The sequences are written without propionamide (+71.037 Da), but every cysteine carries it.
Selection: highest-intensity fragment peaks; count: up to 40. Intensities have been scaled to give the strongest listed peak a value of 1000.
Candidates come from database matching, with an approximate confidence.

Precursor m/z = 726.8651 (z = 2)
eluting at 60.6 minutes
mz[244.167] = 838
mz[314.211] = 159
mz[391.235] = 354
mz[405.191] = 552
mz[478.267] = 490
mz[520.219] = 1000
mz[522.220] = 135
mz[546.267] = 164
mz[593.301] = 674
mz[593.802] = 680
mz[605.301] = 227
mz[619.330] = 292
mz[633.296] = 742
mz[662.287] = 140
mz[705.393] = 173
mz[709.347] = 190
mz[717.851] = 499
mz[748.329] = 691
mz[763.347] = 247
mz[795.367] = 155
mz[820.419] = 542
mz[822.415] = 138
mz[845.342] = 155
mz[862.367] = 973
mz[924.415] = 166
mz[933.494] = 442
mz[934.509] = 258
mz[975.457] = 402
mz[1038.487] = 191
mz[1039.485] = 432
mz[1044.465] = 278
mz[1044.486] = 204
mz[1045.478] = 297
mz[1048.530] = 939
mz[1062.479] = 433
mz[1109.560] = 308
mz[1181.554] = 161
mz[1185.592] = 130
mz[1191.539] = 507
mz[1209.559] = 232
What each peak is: 244.167 (y2) | 391.235 (y3) | 405.191 (b4) | 478.267 (y4) | 520.219 (b5) | 593.301 (y10(2+)) | 593.802 (y10(2+) 13C) | 605.301 (a6) | 633.296 (b6) | 705.393 (y6) | 717.851 (p-H2O(2+)) | 748.329 (b7) | 820.419 (y7) | 845.342 (b8-NH3) | 862.367 (b8) | 933.494 (y8) | 975.457 (b9) | 1044.465 (b10-H2O) | 1045.478 (b10-NH3) | 1048.530 (y9) | 1062.479 (b10) | 1181.554 (a11) | 1185.592 (y10) | 1191.539 (b11-H2O) | 1209.559 (b11)
Interpretation: N(-nh3)GIHDLDNISFPK
P(correct): 0.70
Alternative assignments: none close
Neutral mass: 1451.716 Da

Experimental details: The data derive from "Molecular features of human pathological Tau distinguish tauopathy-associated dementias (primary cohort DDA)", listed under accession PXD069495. The sample comes from Homo sapiens. The sample: material: cerebral cortex; clinical group: chronic traumatic encephalopathy; extract: sarkosyl-insoluble fraction. The protease used was trypsin. Instrument for these spectra: timsTOF Pro.